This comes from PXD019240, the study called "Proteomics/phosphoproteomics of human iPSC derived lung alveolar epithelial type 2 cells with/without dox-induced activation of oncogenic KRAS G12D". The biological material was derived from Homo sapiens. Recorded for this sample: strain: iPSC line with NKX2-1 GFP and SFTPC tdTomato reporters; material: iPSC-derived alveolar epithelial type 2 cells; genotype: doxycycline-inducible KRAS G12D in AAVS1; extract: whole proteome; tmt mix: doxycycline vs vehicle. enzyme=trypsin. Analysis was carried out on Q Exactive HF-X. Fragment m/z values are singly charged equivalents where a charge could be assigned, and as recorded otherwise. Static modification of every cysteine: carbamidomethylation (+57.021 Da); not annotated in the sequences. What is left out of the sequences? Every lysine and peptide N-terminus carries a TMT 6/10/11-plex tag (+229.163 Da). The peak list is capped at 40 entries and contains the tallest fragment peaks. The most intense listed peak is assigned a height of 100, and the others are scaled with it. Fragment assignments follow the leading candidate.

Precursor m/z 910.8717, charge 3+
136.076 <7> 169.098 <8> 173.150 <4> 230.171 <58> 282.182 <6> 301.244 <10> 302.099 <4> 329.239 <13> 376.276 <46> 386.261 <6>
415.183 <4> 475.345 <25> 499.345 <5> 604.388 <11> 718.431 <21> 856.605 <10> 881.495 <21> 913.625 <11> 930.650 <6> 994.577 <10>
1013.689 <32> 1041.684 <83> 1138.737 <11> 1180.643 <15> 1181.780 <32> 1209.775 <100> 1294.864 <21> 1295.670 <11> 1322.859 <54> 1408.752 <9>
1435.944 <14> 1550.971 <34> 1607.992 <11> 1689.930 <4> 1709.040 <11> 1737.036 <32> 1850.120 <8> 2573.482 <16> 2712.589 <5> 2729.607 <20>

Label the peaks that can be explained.
376.276 = y1 | 475.345 = y2 | 604.388 = y3 | 718.431 = y4 | 881.495 = y5 | 994.577 = y6 | 1180.643 = y8 | 1295.670 = y9 | 1408.752 = y10 | 1689.930 = y13 | 329.239 = b1 | 386.261 = b2 | 499.345 = b3 | 856.605 = b4 | 913.625 = b5 | 1041.684 = b6 | 1138.737 = b7 | 1209.775 = b8 | 1322.859 = b9 | 1435.944 = b10 | 1550.971 = b11 | 1607.992 = b12 | 1737.036 = b13 | 1850.120 = b14 | 301.244 = a1 | 1013.689 = a6 | 1181.780 = a8 | 1294.864 = a9 | 1709.040 = a13 | 169.098 = int PA | 282.182 = int PAI | 302.099 = int DGE | 415.183 = int IDGE | 136.076 = immonium Y | 230.171 = whole tag

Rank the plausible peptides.
1) VGLKGQPAIIDGELYNEVK: confident

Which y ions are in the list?
y1, y2, y3, y4, y5, y6, y8, y9, y10 and y13.

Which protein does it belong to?
Nuclear migration protein nudC (NUDC, Q9Y266), residues 209 to 227.

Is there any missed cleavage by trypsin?
Total missed: 1 (after K4).